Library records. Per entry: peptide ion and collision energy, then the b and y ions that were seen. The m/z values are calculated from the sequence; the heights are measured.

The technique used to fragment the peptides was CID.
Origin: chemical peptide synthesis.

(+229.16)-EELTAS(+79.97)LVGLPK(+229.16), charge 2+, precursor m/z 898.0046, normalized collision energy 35
mz[376.276]=7 <y_1>
mz[473.328]=100 <y_2>
mz[488.255]=1 <b_2>
mz[586.413]=5 <y_3>
mz[601.339]=1 <b_3>
mz[643.434]=19 <y_4>
mz[742.502]=14 <y_5>
mz[773.424]=1 <b_5>
mz[855.586]=2 <y_6>
mz[1152.575]=1 <b_8>
mz[1322.681]=2 <b_10>

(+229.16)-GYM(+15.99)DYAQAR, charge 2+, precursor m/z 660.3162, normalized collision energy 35
mz[246.156]=3 <y_2>
mz[287.192]=3 <b_1>
mz[374.215]=2 <y_3>
mz[445.252]=3 <y_4>
mz[450.255]=4 <b_2>
mz[517.224]=2 <y_8++>
mz[597.290]=13 <b_3>
mz[608.315]=100 <y_5>
mz[712.317]=62 <b_4>
mz[723.342]=2 <y_6>
mz[870.377]=3 <y_7>
mz[875.381]=5 <b_5>
mz[946.418]=7 <b_6>
mz[1074.476]=6 <b_7>
mz[1145.513]=6 <b_8>

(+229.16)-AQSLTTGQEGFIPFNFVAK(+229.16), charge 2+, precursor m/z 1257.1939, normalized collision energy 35
mz[376.276]=5 <y_1>
mz[429.266]=4 <b_2>
mz[447.313]=7 <y_2>
mz[516.298]=5 <b_3>
mz[546.381]=5 <y_3>
mz[629.382]=9 <b_4>
mz[693.450]=5 <y_4>
mz[730.430]=8 <b_5>
mz[807.493]=4 <y_5>
mz[813.448]=3 <y_12++>
mz[831.477]=7 <b_6>
mz[888.499]=4 <b_7>
mz[954.561]=2 <y_6>
mz[1016.557]=10 <b_8>
mz[1051.614]=100 <y_7>
mz[1145.600]=18 <b_9>
mz[1164.698]=16 <y_8>
mz[1202.621]=6 <b_10>
mz[1311.766]=3 <y_9>
mz[1349.690]=32 <b_11>
mz[1368.788]=20 <y_10>
mz[1462.774]=69 <b_12>
mz[1497.830]=10 <y_11>
mz[1559.827]=1 <b_13>
mz[1625.889]=3 <y_12>
mz[1682.910]=12 <y_13>
mz[1706.895]=2 <b_14>
mz[1783.958]=8 <y_14>
mz[1820.938]=3 <b_15>
mz[1885.006]=9 <y_15>
mz[1968.006]=2 <b_16>
mz[1998.090]=1 <y_16>

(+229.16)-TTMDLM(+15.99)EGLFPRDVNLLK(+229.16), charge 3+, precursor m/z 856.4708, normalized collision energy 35
mz[376.276]=17 <y_1>
mz[592.372]=17 <y_8++>
mz[678.333]=50 <b_4>
mz[750.959]=100 <y_11++>
mz[791.417]=17 <b_5>
mz[815.555]=33 <y_5>
mz[945.540]=50 <y_14++>
mz[1003.053]=17 <y_15++>

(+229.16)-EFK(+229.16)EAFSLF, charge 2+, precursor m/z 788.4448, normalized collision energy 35
mz[359.213]=7 <b_1>
mz[366.202]=8 <y_3>
mz[496.794]=40 <b_4++>
mz[506.281]=3 <b_2>
mz[532.313]=47 <b_5++>
mz[584.308]=2 <y_5>
mz[605.847]=83 <b_6++>
mz[649.363]=100 <b_7++>
mz[705.905]=65 <b_8++>
mz[863.539]=3 <b_3>
mz[992.582]=5 <b_4>
mz[1063.619]=7 <b_5>
mz[1070.608]=4 <y_7>
mz[1210.687]=5 <b_6>
mz[1217.677]=9 <y_8>
mz[1297.719]=2 <b_7>

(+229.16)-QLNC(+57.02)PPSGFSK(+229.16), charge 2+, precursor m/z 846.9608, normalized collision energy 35
mz[358.229]=21 <b_1>
mz[376.276]=9 <y_1>
mz[377.718]=2 <y_5++>
mz[463.308]=9 <y_2>
mz[471.313]=14 <b_2>
mz[474.771]=4 <y_7++>
mz[554.787]=1 <y_8++>
mz[585.356]=26 <b_3>
mz[610.376]=11 <y_3>
mz[611.808]=2 <y_9++>
mz[667.398]=10 <y_4>
mz[668.350]=2 <y_10++>
mz[745.386]=51 <b_4>
mz[754.430]=8 <y_5>
mz[851.482]=7 <y_6>
mz[948.535]=100 <y_7>
mz[1026.524]=5 <b_7>
mz[1083.545]=3 <b_8>
mz[1108.566]=20 <y_8>
mz[1222.609]=18 <y_9>
mz[1230.614]=5 <b_9>
mz[1317.646]=6 <b_10>
mz[1335.693]=20 <y_10>